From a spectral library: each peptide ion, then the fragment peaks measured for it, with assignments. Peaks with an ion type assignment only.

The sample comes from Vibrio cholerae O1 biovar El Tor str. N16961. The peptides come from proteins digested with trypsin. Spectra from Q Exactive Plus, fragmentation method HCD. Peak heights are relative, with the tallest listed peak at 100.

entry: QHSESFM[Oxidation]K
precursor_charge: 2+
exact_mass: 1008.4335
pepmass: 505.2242
peakList:
  110.071: 59  # Imm-H
  120.081: 19  # Imm-F
  129.102: 69  # y_1-18
  130.086: 28  # y_1-17
  147.113: 41  # y_1
  217.082: 6  # int SE
  230.150: 21  # y_2-64
  248.114: 41  # b_2-18
  249.098: 100  # b_2-17
  266.125: 15  # b_2
  276.138: 6  # y_2-18
  294.147: 28  # y_2
  335.145: 6  # b_3-18
  336.129: 26  # b_3-17
  377.218: 8  # y_3-64
  496.220: 21  # precursor-18^2
  496.714: 24  # precursor-17^2
  528.249: 25  # y_4
  551.220: 9  # b_5-18
  552.207: 18  # b_5-17
  593.294: 14  # y_5-64
  657.292: 11  # y_5
  680.326: 89  # y_6-64
  698.286: 23  # b_6-18
  716.296: 6  # b_6
  744.323: 66  # y_6
  799.336: 8  # b_7-64
  845.324: 7  # b_7-18
  846.315: 6  # b_7-17
Posterior probability: 99%